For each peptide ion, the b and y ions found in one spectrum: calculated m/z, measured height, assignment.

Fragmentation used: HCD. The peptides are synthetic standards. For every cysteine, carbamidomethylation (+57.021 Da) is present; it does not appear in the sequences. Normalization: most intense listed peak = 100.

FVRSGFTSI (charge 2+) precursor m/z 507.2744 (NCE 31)
132.102	77	y1
219.134	100	y2
247.144	5	b2
320.182	5	y3
347.687	2	b6^2
384.206	7	y7^2
398.211	5	b7^2
403.245	16	b3
441.727	3	b8^2
490.277	6	b4
547.299	19	b5
694.367	87	b6
767.405	96	y7
795.415	94	b7
866.473	7	y8
882.447	76	b8

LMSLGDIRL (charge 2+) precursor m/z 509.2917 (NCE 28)
132.102	40	y1
245.132	15	b2
332.164	10	b3
401.287	19	y3
452.750	4	y8^2
516.314	3	y4
573.336	28	y5
686.420	12	y6
773.452	100	y7
886.482	9	b8
904.492	11	y8

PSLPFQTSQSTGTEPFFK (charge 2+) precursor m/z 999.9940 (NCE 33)
147.113	10	y1
185.092	44	b2
294.181	33	y2
298.176	20	b3
395.229	7	b4
441.250	8	y3
538.302	100	y4
542.297	5	b5
667.345	8	y5
670.356	6	b6
729.349	1	y13^2
768.393	5	y6
771.404	4	b7
802.883	1	y14^2
825.414	18	y7
851.410	17	y15^2
858.436	1	b8
907.952	5	y16^2
926.462	15	y8
986.494	2	b9
1013.494	23	y9
1141.552	7	y10
1228.584	21	y11
1329.632	25	y12
1457.691	6	y13
1461.686	1	b14
1604.759	3	y14
1701.812	8	y15

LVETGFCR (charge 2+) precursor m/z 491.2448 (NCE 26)
175.119	2	y1
213.160	34	b2
335.150	5	y2
342.202	5	b3
385.169	2	y6^2
434.703	2	y7^2
443.250	2	b4
539.240	14	y4
640.287	29	y5
769.330	100	y6
868.398	9	y7

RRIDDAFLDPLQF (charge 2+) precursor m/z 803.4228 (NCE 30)
166.086	7	y1
294.145	19	y2
407.229	2	y3
437.730	2	b7^2
494.272	2	b8^2
504.282	55	y4
541.320	7	b4
551.786	100	b9^2
600.312	4	b10^2
619.309	5	y5
656.347	9	b5
656.854	4	b11^2
720.883	10	b12^2
987.537	2	b8
1102.564	32	b9
1312.701	2	b11

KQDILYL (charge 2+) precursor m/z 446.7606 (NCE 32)
132.102	100	y1
257.161	14	b2
295.165	58	y2
372.188	23	b3
485.272	69	b4
598.356	89	b5
761.419	20	b6

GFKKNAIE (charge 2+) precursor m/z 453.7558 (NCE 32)
148.060	100	y1
205.097	23	b2
261.145	26	y2
323.687	17	b6^2
351.711	19	y6^2
380.229	26	b7^2
425.245	23	y7^2
461.287	7	b4
574.320	31	y5
575.330	22	b5
646.367	84	b6
702.414	52	y6
759.451	28	b7